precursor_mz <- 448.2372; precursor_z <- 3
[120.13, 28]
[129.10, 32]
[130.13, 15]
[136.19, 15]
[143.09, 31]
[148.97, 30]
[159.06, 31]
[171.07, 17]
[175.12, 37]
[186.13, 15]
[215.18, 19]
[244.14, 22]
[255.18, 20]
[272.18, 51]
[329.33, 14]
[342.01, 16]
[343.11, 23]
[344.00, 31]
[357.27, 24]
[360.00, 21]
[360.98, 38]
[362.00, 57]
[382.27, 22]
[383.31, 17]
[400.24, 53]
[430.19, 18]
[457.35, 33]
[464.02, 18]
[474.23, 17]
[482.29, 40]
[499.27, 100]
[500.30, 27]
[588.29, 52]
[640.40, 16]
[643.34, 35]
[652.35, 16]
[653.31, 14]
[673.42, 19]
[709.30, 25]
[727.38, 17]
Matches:
1. EDGKLDSVVQPR [confident, 99%]
Theoretical neutral mass: 1341.6888 Da; Explained intensity: 36%; Backbone bonds with an ion: 6 of 11; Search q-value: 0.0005; Protein: Proline--tRNA ligase (proS, A0A7Y7QSR2); Precursor neutral mass: 1341.690 Da
Fragment annotation: 175.12: y1+, 272.18: y2+, 400.24: y3+, 499.27: y4+, 343.11: y6++, 457.35: y8++, 430.19: b4+, 255.18: y2-NH3+, 382.27: y3-H2O+, 727.38: b7-H2O+, 500.30: y4+ M+1

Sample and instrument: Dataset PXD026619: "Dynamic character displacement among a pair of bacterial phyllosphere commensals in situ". Species listed for the study: Rhizobium sp. Leaf68 and Sphingomonas sp. Leaf257. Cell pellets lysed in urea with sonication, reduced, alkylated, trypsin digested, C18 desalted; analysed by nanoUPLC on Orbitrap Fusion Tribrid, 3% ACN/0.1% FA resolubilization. The peptides come from proteins digested with trypsin. Setup: Orbitrap Fusion, HCD. MS2 resolution: low (0.5 m/z tolerance).